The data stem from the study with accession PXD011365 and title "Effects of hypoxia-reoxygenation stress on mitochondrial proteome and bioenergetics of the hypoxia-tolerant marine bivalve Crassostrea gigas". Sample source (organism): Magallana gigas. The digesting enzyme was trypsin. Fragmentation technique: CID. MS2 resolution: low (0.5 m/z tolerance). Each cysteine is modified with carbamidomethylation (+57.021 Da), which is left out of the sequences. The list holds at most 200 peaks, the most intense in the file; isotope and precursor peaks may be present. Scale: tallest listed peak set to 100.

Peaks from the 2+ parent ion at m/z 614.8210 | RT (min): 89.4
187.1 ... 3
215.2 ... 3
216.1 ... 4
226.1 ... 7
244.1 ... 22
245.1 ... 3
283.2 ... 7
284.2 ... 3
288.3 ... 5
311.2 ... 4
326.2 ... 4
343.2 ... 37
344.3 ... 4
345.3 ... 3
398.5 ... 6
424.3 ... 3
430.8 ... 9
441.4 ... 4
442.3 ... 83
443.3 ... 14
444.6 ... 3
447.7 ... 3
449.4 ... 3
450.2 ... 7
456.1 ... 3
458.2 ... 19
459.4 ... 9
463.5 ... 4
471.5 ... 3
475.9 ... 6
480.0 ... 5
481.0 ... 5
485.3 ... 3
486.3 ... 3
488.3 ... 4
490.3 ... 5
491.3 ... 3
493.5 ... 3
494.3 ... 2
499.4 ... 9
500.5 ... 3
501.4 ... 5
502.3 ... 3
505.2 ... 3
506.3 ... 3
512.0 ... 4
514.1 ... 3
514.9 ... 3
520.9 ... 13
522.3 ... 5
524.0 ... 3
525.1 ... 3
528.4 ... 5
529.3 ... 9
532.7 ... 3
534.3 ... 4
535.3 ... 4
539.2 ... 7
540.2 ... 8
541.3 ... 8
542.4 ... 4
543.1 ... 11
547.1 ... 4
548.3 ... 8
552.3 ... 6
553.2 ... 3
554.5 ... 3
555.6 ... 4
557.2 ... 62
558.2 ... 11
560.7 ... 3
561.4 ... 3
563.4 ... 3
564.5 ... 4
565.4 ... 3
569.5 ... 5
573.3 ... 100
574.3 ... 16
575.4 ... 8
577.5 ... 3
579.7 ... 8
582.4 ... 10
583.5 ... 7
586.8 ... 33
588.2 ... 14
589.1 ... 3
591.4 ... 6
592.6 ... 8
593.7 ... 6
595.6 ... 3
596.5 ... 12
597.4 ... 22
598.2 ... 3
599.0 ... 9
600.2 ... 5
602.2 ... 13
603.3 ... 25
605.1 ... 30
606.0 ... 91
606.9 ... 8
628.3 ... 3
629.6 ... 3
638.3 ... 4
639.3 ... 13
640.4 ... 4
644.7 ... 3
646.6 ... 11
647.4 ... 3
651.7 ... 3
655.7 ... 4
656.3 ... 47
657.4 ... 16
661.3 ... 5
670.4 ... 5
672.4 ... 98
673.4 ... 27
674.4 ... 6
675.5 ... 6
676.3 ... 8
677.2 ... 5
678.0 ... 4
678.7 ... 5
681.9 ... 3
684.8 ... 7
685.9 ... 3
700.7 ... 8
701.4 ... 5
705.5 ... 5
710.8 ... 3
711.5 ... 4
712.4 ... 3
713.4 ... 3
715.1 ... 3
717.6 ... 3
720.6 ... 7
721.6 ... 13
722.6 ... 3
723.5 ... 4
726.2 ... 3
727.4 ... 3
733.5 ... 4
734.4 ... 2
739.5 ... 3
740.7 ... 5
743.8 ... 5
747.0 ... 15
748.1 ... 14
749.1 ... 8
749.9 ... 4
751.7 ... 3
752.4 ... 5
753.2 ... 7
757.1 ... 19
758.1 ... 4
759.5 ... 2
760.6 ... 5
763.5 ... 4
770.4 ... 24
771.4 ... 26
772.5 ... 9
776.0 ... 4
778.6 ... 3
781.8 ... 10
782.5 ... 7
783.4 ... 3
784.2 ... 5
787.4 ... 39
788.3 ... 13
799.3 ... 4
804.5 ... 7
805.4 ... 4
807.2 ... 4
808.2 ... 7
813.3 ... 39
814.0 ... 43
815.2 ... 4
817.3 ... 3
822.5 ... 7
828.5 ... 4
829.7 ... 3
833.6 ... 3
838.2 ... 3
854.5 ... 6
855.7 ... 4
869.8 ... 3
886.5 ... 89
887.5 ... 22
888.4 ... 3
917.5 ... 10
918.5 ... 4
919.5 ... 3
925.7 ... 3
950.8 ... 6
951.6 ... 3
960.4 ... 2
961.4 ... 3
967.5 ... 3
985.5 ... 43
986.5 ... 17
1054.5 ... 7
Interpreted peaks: 216.1 [a2+] | 226.1 [b2-H2O+] | 244.1 [b2+] | 343.2 [b3+] | 442.3 [y4+] | 443.3 [y4+ isotope] | 458.2 [b4+] | 539.2 [b5-H2O+] | 540.2 [b5-NH3+] | 557.2 [b5+] | 558.2 [b5+ isotope] | 573.3 [y5+] | 574.3 [y5+ isotope] | 606.0 [p-H2O++] | 638.3 [b6-H2O+] | 639.3 [b6-NH3+] | 640.4 [b6-NH3+ isotope] | 656.3 [b6+] | 657.4 [b6+ isotope] | 672.4 [y6+] | 673.4 [y6+ isotope] | 770.4 [b7-NH3+] | 771.4 [y7+] | 772.5 [y7+ isotope] | 787.4 [b7+] | 788.3 [b7+ isotope] | 886.5 [y8+] | 887.5 [y8+ isotope] | 985.5 [y9+] | 986.5 [y9+ isotope] | 1054.5 [b10+]
Candidate peptides:
1) NEVDVVMPGLR [0.99]
Molecular formula: C52H89N15O17S
Share of listed intensity explained: 49%
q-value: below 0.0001
Precursor neutral mass: 1227.627 Da
Order not shown by the fragments: N1-E2, P8-L10